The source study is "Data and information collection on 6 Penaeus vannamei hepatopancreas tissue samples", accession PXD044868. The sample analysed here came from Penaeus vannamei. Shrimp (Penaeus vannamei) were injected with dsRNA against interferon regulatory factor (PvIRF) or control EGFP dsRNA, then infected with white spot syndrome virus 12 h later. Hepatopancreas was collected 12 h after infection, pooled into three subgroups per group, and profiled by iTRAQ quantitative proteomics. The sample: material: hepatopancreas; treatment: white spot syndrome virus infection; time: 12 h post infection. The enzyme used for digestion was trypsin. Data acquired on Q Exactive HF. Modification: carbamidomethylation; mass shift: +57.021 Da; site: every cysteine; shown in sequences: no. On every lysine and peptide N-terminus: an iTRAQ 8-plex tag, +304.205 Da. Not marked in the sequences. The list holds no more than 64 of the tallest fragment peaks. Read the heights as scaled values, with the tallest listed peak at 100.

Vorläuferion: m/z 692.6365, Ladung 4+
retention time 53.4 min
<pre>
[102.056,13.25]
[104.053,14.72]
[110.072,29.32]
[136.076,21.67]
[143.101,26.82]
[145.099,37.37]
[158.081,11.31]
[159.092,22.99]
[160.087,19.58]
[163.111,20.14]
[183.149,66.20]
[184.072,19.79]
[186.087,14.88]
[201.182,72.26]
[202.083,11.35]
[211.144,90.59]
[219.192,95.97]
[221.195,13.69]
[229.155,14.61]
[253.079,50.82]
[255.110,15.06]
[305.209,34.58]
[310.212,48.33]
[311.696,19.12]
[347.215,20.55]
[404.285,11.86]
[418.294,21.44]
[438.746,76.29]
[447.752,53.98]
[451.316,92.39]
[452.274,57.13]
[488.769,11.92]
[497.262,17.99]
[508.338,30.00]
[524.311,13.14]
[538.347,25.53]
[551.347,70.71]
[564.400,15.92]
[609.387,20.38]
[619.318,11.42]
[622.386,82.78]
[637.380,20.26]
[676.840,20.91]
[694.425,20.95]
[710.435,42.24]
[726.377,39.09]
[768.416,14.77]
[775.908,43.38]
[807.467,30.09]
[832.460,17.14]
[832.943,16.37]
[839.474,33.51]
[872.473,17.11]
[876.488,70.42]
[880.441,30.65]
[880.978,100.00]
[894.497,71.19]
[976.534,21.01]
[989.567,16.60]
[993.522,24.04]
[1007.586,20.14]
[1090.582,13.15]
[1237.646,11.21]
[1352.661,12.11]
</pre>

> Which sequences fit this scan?
FVAANSLPLVVDFNHETASK, 99%

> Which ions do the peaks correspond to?
102.056	Imm-E
110.072	Imm-H
183.149	internal LP-CO
184.072	internal NS-H2O
186.087	internal AN
202.083	internal NS
211.144	internal LP
305.209	cleaved tag
310.212	internal PLV
451.316	y1
452.274	b1
488.769	y6++
524.311	internal PLVVD
538.347	y2
551.347	b2
609.387	y3
619.318	y8++
622.386	b3
676.840	y9++
710.435	y4
726.377	y10++
775.908	y11++
807.467	b5
832.460	y12++
839.474	y5
872.473	y13-NH3++
876.488	b6-H2O
880.978	y13++
894.497	b6
976.534	y6
989.567	b7-H2O
1007.586	b7
1090.582	y7
1237.646	y8
1352.661	y9

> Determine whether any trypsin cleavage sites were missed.
None were missed.

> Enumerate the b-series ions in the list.
b1, b2, b3, b5, b6 and b7.

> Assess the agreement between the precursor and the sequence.
Theory gives m/z 692.6364; the error is then +0.1 ppm.

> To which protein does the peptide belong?
Protein disulfide-isomerase (C7M84_022855, A0A423U5I3), residues 259 to 278; number of other genes with the same peptide: 2.